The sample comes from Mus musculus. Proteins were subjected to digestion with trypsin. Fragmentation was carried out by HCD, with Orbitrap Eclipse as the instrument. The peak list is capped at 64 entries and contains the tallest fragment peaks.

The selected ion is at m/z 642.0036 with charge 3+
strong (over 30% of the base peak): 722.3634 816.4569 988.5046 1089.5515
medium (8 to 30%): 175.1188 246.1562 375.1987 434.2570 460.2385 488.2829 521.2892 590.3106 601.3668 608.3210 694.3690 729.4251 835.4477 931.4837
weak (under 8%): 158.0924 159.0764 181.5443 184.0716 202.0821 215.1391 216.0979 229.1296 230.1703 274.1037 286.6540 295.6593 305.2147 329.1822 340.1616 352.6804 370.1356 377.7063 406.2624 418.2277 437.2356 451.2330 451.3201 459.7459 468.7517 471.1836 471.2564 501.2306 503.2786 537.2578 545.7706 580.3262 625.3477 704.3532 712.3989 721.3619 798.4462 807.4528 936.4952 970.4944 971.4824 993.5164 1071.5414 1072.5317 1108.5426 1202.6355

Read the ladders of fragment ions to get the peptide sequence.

For precursor m/z 642.0036 and charge 3+: neutral mass 1922.989 Da.

The y series is read from the C-terminus and starts from water plus a proton (19.018):
y1 175.1188: +156.1010 = R
y2 246.1562: +71.0374 = A
y3 375.1987: +129.0425 = E
y4 488.2829: +113.0842 = L/I
y5 601.3668: +113.0839 = L/I
y6 729.4251: +128.0583 = Q
y7 816.4569: +87.0318 = S
y8 931.4837: +115.0268 = D
y9 988.5046: +57.0209 = G
y10 1089.5515: +101.0469 = T
y11 1202.6355: +113.0840 = L/I
The last y ion falls 721.36 short of MH+, which corresponds to a stretch of undetermined residues

b ladder as read from the N-terminus, with a proton (1.007) as the base:
b1 434.2570: +433.2497 = E with the terminal +304.21
b2 521.2892: +87.0322 = S
b3 608.3210: +87.0318 = S
b4 722.3634: +114.0424 = N
b5 835.4477: +113.0843 = L/I
b6 936.4952: +101.0475 = T
b7 993.5164: +57.0212 = G
b8 1108.5426: +115.0262 = D

The spectrum is assigned to [+304.2071]-ESSNLTGDSQILEAR, calculated mass 1922.987 Da. These steps cannot tell L from I.

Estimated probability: 99%
Fragment matches: b4+ at 722.36, y9+ at 988.50, y10+ at 1089.55, y7+ at 816.46, y2+ at 246.16, y4+ at 488.28, y5+ at 601.37, b5+ at 835.45, b3+ at 608.32, b1+ at 434.26, y8+ at 931.48, b3-H2O+ at 590.31, b2+ at 521.29, y3+ at 375.20, y1+ at 175.12, a4+ at 694.37, y6+ at 729.43, b4-H2O+ at 704.35, a5+ at 807.45, int(SQ) at 216.10, b2-H2O+ at 503.28, y9-H2O+ at 970.49, int(TGD) at 274.10, b6+ at 936.50, y6-NH3+ at 712.40, y10-H2O+ at 1071.54, tag ion at 305.21, int(TG) at 159.08, y2-NH3+ at 229.13, a3+ at 580.33, int(LT) at 215.14, y9-NH3+ at 971.48, int(NLT) at 329.18, b8+ at 1108.54, y1-NH3+ at 158.09, y4-NH3+ at 471.26, int(SN-H2O) at 184.07, y11+ at 1202.64, int(SN) at 202.08, y7-H2O+ at 798.45, y10-NH3+ at 1072.53, a1+ at 406.26, b7+ at 993.52